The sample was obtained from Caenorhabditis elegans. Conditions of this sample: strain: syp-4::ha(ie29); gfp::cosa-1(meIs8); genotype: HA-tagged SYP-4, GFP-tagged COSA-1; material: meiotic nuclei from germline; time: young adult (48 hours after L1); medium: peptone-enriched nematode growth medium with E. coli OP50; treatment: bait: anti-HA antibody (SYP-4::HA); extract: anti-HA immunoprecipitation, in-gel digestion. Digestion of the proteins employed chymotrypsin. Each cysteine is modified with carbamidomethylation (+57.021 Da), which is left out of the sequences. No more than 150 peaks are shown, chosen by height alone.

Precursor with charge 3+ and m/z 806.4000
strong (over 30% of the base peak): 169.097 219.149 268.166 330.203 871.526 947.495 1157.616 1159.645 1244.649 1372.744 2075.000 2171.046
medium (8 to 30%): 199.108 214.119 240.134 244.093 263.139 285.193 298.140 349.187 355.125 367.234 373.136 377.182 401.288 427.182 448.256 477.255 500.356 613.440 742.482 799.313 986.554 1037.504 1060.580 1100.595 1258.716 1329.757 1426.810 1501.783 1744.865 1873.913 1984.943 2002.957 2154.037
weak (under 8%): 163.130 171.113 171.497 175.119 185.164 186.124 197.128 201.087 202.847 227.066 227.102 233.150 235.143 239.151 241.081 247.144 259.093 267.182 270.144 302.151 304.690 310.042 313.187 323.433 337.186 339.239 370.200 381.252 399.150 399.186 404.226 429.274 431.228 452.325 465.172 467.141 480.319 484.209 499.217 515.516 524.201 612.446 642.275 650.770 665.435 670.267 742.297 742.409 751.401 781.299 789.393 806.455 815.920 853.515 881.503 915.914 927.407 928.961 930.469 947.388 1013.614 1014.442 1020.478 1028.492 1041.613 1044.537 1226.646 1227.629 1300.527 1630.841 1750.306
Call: VFPAEENEEKSGNDEEIVRIL [99%]
Monoisotopic mass: 2416.1758 Da | Precursor error: +1.0 ppm | Backbone bonds with an ion: 17 of 20 | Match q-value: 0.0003 | Taxon: Caenorhabditis elegans | Observed mass: 2416.178 Da | Order not fixed by the main ion series: V1-F2, R19-L21
What each peak is:
- 169.097: int(PA)
- 201.087: int(AE)
- 219.149: a2
- 241.081: int(EE-18)
- 244.093: int(EN)
- 247.144: b2
- 259.093: int(EE)
- 298.140: int(PAE)
- 355.125: int(EEN-18)
- 373.136: int(EEN)
- 401.288: y3
- 427.182: int(PAEE)
- 500.356: y4
- 613.440: y5
- 670.267: int(PAEENE)
- 742.482: y6
- 751.401: y13^2+
- 815.920: y14^2+
- 853.515: y7-18
- 871.526: y7
- 986.554: y8
- 1028.492: y18-18^2+
- 1037.504: y18^2+
- 1100.595: y9
- 1157.616: y10
- 1226.646: y11-18
- 1227.629: y11-17
- 1244.649: y11
- 1372.744: y12
- 1501.783: y13
- 1630.841: y14
- 1744.865: y15
- 1873.913: y16
- 1984.943: y17-18
- 2002.957: y17
- 2154.037: y19-17
- 2171.046: y19